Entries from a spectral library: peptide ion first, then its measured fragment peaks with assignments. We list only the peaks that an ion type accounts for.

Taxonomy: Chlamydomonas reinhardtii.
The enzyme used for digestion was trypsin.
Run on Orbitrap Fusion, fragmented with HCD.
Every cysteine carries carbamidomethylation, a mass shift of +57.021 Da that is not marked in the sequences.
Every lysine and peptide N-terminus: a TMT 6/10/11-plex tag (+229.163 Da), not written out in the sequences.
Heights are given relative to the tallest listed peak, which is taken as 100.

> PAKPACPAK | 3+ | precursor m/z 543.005
	mass=230.170;height=98.9 "cleaved tag"
	mass=376.276;height=35.6 "y(1)"
	mass=378.263;height=78.0 "b(3) 2+"
	mass=398.261;height=15.0 "b(2)"
	mass=447.314;height=13.0 "y(2)"
	mass=462.308;height=26.2 "b(5) 2+"
	mass=526.353;height=9.4 "y(3)-H2O"
	mass=615.380;height=19.1 "y(7) 2+"
	mass=626.373;height=7.0 "b(8) 2+"
	mass=704.399;height=30.5 "y(4)"
	mass=755.527;height=14.9 "b(3)"
	mass=775.436;height=13.3 "y(5)"
	mass=872.487;height=100.0 "y(6)"
Conf.: 0.99